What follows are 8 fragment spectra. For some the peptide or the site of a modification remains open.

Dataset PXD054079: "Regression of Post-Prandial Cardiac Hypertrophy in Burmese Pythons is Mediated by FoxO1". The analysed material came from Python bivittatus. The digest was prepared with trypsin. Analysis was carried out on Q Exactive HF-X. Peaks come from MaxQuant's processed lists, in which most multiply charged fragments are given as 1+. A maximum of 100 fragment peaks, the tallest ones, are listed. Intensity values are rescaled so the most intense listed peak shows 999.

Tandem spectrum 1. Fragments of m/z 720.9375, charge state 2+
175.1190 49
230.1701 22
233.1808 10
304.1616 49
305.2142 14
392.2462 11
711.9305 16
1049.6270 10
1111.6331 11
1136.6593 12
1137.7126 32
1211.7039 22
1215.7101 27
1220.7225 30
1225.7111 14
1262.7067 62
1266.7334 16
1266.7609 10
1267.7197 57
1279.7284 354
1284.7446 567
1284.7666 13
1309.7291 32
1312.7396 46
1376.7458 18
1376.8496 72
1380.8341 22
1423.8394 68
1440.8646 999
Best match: [+304.2071]-SALK[+304.2071]EER
Confidence in the match: more likely than not, 70%
Other contenders: [+304.2071]-SLEAK[+304.2071]ER (less likely, 20%)
Annotated peaks, assuming the first: {"y1+": 175.12, "y2+": 304.16, "whole tag": 305.21, "b1+": 392.25, "prec-H2O++": 711.93, "y6+": 1049.63, "b5+": 1137.71, "b6+": 1266.76, "prec+": 1440.86}

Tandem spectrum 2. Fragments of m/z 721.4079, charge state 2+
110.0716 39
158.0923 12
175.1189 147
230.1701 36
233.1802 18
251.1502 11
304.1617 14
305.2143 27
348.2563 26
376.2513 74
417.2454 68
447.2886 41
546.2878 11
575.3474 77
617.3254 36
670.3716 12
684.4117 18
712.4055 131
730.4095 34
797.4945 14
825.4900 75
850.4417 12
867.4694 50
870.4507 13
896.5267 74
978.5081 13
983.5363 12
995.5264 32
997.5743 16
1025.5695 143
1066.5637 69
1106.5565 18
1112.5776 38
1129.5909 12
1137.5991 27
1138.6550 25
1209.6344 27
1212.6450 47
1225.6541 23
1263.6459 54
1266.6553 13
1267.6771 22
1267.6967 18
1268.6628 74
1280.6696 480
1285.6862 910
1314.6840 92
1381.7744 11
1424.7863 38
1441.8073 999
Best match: [+304.2071]-AAQHLAEIER
Confidence in the match: almost certain, 99%
Other contenders: none
PTMs: a TMTpro tag on the N-terminus
Bonds covered: 9 of 9
Annotated peaks: {"immonium H": 110.07, "y1-NH3+": 158.09, "y1+": 175.12, "y2+": 304.16, "whole tag": 305.21, "a1+": 348.26, "b1+": 376.25, "y3+": 417.25, "b2+": 447.29, "y4+": 546.29, "b3+": 575.35, "y5+": 617.33, "a4+": 684.41, "b4+": 712.41, "y6+": 730.41, "a5+": 797.49, "b5+": 825.49, "y7-NH3+": 850.44, "y7+": 867.47, "b6+": 896.53, "y8-NH3+": 978.51, "y8+": 995.53, "a7+": 997.57, "b7+": 1025.57, "y9+": 1066.56, "b8+": 1138.66, "b9+": 1267.70, "prec+": 1441.81}

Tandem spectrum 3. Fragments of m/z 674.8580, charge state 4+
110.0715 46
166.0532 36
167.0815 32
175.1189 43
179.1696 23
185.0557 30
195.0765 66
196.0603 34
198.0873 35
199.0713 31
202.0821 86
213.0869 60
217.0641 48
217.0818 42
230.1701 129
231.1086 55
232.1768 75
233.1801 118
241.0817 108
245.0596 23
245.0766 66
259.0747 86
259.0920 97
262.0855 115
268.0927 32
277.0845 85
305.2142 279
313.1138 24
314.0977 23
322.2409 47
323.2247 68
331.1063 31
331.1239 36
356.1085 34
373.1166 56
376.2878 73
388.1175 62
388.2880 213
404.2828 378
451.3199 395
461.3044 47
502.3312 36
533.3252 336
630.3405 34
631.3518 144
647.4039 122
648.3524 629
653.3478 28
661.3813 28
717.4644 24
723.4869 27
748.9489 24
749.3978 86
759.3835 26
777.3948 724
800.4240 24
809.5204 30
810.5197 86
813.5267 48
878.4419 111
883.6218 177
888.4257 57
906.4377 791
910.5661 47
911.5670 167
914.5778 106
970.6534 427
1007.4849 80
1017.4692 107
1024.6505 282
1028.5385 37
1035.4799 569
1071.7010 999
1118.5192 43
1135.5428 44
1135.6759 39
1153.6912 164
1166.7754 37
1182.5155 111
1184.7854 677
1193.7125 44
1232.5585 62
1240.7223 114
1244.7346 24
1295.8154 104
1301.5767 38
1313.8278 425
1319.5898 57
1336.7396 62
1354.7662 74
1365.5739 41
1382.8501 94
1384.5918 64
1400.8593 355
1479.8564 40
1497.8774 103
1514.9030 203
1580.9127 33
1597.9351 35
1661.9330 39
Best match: [+304.2071]-VEDEEEM[+15.9949]NSELTSK[+304.2071]K[+304.2071]
Confidence in the match: almost certain, 99%
Other contenders: none
PTMs: a TMTpro tag on the N-terminus, oxidation on M7, a TMTpro tag on K14 and a TMTpro tag on K15
Bonds covered: 14 of 14
Annotated peaks: {"internal-SE-H2O": 199.07, "internal-NS": 202.08, "internal-SE": 217.08, "internal-EE-H2O": 241.08, "internal-ED": 245.08, "internal-EM[+15.9949]-H2O": 259.07, "internal-EE": 259.09, "internal-M[+15.9949]N": 262.09, "internal-EM[+15.9949]": 277.08, "whole tag": 305.21, "internal-NSE-H2O": 313.11, "internal-NSE": 331.12, "a1+": 376.29, "b1+": 404.28, "y1+": 451.32, "b2+": 533.33, "b3-H2O+": 630.34, "b3+": 648.35, "y8-H2O++": 748.95, "a4+": 749.40, "b4-H2O+": 759.38, "b4+": 777.39, "a5+": 878.44, "y2+": 883.62, "b5-H2O+": 888.43, "b5+": 906.44, "y3+": 970.65, "a6+": 1007.48, "b6-H2O+": 1017.47, "b6+": 1035.48, "y4+": 1071.70, "b7-CH4SO+": 1118.52, "y5-H2O+": 1166.78, "b7+": 1182.52, "y5+": 1184.79, "b8-CH4SO+": 1232.56, "y6-H2O+": 1295.82, "y6+": 1313.83, "b9-CH4SO+": 1319.59, "b9-H2O+": 1365.57, "y7-H2O+": 1382.85, "y7+": 1400.86, "y8-NH3+": 1497.88, "y8+": 1514.90, "y9-CH4SO+": 1597.94, "y9+": 1661.93}

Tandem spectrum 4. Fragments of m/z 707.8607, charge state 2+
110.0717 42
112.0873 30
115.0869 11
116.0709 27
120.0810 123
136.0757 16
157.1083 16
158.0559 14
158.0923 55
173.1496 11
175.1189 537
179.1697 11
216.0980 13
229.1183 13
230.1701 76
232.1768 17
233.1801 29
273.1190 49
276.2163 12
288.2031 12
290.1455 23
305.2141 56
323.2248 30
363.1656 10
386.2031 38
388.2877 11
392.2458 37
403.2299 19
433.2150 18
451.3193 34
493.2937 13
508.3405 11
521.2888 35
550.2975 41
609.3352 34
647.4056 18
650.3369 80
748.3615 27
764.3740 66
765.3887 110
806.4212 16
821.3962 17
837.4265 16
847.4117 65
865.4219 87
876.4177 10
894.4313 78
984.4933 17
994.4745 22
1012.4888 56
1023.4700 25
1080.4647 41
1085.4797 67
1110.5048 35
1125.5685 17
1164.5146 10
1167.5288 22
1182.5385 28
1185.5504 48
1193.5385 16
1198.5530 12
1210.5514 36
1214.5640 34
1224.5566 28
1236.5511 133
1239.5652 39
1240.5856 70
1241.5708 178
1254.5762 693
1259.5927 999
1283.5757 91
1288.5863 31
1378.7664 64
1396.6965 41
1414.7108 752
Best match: [+304.2071]-SEENTFLDR
Confidence in the match: almost certain, 99%
Other contenders: none
PTMs: a TMTpro tag on the N-terminus
Bonds covered: 8 of 8
Annotated peaks: {"immonium R-NH3": 112.09, "immonium F": 120.08, "y1-H2O+": 157.11, "y1-NH3+": 158.09, "y1+": 175.12, "y2-NH3+": 273.12, "y2+": 290.15, "whole tag": 305.21, "internal-NTF": 363.17, "y3-NH3+": 386.20, "b1+": 392.25, "y3+": 403.23, "a2+": 493.29, "b2+": 521.29, "y4+": 550.30, "b3+": 650.34, "y6-NH3+": 748.36, "b4+": 764.37, "y6+": 765.39, "a5+": 837.43, "b5-H2O+": 847.41, "b5+": 865.42, "y7-H2O+": 876.42, "y7+": 894.43, "a6+": 984.49, "b6-H2O+": 994.47, "b6+": 1012.49, "y8+": 1023.47, "b7+": 1125.57, "prec+": 1414.71}

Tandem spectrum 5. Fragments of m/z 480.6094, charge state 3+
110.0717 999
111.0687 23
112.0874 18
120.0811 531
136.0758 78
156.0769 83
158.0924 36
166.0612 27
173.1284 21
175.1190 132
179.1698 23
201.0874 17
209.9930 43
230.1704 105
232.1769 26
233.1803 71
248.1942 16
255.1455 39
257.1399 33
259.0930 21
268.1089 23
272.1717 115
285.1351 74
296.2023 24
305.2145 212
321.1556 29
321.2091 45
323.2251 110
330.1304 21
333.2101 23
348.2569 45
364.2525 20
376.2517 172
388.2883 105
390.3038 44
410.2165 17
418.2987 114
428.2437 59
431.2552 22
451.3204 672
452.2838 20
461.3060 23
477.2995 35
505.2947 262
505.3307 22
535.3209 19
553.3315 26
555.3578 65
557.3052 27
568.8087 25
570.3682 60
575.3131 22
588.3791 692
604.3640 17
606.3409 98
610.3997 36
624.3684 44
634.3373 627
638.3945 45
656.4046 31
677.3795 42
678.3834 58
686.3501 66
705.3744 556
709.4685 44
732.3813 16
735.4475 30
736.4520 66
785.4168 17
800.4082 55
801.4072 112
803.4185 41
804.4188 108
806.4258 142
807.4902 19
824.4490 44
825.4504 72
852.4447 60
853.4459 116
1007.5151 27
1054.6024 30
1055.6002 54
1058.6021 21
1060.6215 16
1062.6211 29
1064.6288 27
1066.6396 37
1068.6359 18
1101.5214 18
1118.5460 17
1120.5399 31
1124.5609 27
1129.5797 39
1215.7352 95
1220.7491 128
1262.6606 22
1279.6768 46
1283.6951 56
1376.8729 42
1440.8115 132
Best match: [+304.2071]-AEEAFHK[+304.2071]
Confidence in the match: almost certain, 99%
Other contenders: none
PTMs: a TMTpro tag on the N-terminus and a TMTpro tag on K7
Bonds covered: 6 of 6
Annotated peaks: {"immonium H": 110.07, "immonium F": 120.08, "internal-EA": 201.09, "internal-FH-CO": 257.14, "internal-EE": 259.09, "internal-FH": 285.14, "whole tag": 305.21, "internal-EEA": 330.13, "a1+": 348.26, "b1+": 376.25, "y1+": 451.32, "a2+": 477.30, "b2+": 505.29, "y2-H2O+": 570.37, "y2+": 588.38, "a3+": 606.34, "b3+": 634.34, "a4+": 677.38, "b4+": 705.37, "y3+": 735.45, "a5+": 824.45, "b5+": 852.44}

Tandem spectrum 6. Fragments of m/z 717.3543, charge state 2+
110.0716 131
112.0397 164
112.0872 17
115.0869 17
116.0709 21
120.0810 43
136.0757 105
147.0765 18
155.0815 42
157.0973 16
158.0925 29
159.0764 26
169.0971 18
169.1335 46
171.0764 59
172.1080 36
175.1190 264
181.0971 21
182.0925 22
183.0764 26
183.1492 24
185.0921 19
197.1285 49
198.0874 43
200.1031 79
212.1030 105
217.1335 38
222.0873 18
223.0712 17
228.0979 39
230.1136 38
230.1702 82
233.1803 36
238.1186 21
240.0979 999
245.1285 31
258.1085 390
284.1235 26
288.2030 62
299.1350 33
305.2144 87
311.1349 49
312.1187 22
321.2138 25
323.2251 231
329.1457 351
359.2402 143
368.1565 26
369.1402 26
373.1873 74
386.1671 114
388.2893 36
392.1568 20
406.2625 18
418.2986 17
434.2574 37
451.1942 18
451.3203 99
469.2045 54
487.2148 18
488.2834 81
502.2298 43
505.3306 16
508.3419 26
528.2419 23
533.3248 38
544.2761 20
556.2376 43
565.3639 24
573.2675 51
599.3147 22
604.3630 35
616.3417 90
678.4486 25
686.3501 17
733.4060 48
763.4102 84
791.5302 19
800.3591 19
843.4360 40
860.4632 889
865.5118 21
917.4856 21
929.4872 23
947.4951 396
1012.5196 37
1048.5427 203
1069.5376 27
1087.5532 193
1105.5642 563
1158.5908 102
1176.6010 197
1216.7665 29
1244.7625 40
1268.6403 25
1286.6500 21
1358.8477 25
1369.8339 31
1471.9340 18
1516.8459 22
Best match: [+42.0106]-SQAGTSPFQEAIR
Confidence in the match: almost certain, 99%
Other contenders: none
PTMs: acetylation on the N-terminus
Bonds covered: 11 of 12
Annotated peaks: {"immonium R-NH3": 112.09, "immonium F": 120.08, "internal-SP-CO": 157.10, "y1-NH3+": 158.09, "internal-GT": 159.08, "internal-QA-CO": 172.11, "y1+": 175.12, "internal-SP": 185.09, "internal-QA": 200.10, "internal-PF-CO": 217.13, "a2+": 230.11, "b2-H2O+": 240.10, "internal-PF": 245.13, "b2+": 258.11, "y2+": 288.20, "b3-H2O+": 311.13, "b3-NH3+": 312.12, "b3+": 329.15, "y3+": 359.24, "b4-H2O+": 368.16, "b4-NH3+": 369.14, "internal-PFQ": 373.19, "b4+": 386.17, "b5-H2O+": 469.20, "b5+": 487.21, "y4+": 488.28, "internal-PFQE": 502.23, "y10-H2O++": 544.28, "b6-H2O+": 556.24, "internal-PFQEA": 573.27, "y5-NH3+": 599.31, "y5+": 616.34, "internal-PFQEAI": 686.35, "y6+": 763.41, "b8-H2O+": 800.36, "y7-NH3+": 843.44, "y7+": 860.46, "y8-H2O+": 929.49, "y8+": 947.50, "y9+": 1048.54, "y10-H2O+": 1087.55, "y10+": 1105.56, "y11-H2O+": 1158.59, "y11+": 1176.60, "y12-H2O+": 1286.65}

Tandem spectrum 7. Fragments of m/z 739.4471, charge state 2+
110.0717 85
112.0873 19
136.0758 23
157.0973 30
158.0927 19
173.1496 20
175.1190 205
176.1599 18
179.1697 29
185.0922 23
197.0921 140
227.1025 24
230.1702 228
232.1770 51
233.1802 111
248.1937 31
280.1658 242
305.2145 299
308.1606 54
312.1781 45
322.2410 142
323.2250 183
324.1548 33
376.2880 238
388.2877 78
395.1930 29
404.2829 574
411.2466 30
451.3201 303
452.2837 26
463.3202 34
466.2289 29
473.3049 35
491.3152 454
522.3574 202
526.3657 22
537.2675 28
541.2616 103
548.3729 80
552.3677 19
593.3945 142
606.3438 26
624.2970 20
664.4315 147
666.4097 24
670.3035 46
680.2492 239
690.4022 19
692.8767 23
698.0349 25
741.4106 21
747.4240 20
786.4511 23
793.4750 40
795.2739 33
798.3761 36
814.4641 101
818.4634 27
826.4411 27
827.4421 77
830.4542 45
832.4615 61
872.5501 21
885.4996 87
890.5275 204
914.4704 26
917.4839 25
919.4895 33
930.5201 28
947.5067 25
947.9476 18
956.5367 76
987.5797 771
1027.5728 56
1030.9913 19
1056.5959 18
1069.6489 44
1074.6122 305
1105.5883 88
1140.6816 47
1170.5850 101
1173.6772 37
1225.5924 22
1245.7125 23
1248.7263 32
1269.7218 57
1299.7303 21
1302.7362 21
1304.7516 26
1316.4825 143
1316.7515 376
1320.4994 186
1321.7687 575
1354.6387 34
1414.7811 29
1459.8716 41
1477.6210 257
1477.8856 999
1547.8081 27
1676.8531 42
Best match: [+304.2071]-VSPPEAAAK[+304.2071]
Confidence in the match: almost certain, 99%
Other contenders: none
PTMs: a TMTpro tag on the N-terminus and a TMTpro tag on K9
Bonds covered: 8 of 8
Annotated peaks: {"whole tag": 305.21, "internal-PPE": 324.15, "a1+": 376.29, "internal-PPEA": 395.19, "b1+": 404.28, "y1+": 451.32, "a2+": 463.32, "internal-PPEAA": 466.23, "b2-H2O+": 473.30, "b2+": 491.32, "y2+": 522.36, "internal-PPEAAA": 537.27, "y3+": 593.39, "y4+": 664.43, "y5+": 793.48, "b5+": 814.46, "b6+": 885.50, "y6+": 890.53, "b7+": 956.54, "y7+": 987.58, "b8+": 1027.57, "y8-H2O+": 1056.60, "y8+": 1074.61, "prec+": 1477.89}

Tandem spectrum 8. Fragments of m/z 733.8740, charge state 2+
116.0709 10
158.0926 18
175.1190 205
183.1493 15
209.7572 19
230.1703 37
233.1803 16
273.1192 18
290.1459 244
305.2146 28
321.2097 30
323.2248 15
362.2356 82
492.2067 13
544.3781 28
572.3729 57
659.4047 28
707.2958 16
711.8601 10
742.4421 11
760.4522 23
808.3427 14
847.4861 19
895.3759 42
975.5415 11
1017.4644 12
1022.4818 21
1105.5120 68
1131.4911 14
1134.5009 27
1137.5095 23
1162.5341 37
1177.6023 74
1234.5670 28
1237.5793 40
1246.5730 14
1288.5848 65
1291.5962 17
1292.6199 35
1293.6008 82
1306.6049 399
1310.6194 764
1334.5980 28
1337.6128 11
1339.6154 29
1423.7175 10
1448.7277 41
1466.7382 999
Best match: [+304.2071]-GPISTSQSDDR
Confidence in the match: almost certain, 99%
Other contenders: none
PTMs: a TMTpro tag on the N-terminus
Bonds covered: 8 of 10
Annotated peaks: {"y1-NH3+": 158.09, "y1+": 175.12, "y2-NH3+": 273.12, "y2+": 290.15, "whole tag": 305.21, "b1+": 362.24, "y4+": 492.21, "a3+": 544.38, "b3+": 572.37, "b4+": 659.40, "y6+": 707.30, "b5-H2O+": 742.44, "b5+": 760.45, "y7+": 808.34, "b6+": 847.49, "y8+": 895.38, "b7+": 975.54, "y10+": 1105.51, "b9+": 1177.60, "b10+": 1292.62, "prec+": 1466.74}